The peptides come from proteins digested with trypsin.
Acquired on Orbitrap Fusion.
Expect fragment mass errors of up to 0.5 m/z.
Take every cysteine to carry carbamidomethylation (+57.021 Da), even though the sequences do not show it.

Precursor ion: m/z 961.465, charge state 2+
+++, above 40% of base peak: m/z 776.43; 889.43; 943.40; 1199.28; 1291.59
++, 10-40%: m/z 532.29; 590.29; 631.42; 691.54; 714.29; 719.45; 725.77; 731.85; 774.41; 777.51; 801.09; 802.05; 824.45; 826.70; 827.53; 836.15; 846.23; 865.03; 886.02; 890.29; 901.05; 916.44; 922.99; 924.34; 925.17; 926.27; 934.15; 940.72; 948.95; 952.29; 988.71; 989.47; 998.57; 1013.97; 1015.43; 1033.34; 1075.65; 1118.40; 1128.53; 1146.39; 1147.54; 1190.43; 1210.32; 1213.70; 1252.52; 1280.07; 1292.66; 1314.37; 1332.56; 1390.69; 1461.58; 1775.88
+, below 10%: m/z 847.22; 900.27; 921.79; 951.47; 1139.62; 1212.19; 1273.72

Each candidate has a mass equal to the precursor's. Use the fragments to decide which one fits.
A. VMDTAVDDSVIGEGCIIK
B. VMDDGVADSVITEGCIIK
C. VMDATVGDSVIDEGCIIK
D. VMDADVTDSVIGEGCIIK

D.

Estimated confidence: near certain
Assignments: 776.43 y7, 1291.59 y12, 889.43 y8, 1292.66 y12 13C, 590.29 y5, 777.51 y7 13C, 890.29 y8 13C, 1190.43 y11, 1015.43 b10-H2O, 1146.39 b11, 934.15 b9, 1332.56 b13, 1033.34 b10, 1075.65 y10, 719.45 y6, 1390.69 y13, 1775.88 b17, 1147.54 b11 13C, 916.44 b9-H2O, 1128.53 b11-H2O, 532.29 b5, 952.29 parent-H2O^2, 714.29 b7-H2O, 988.71 y9, 631.42 b6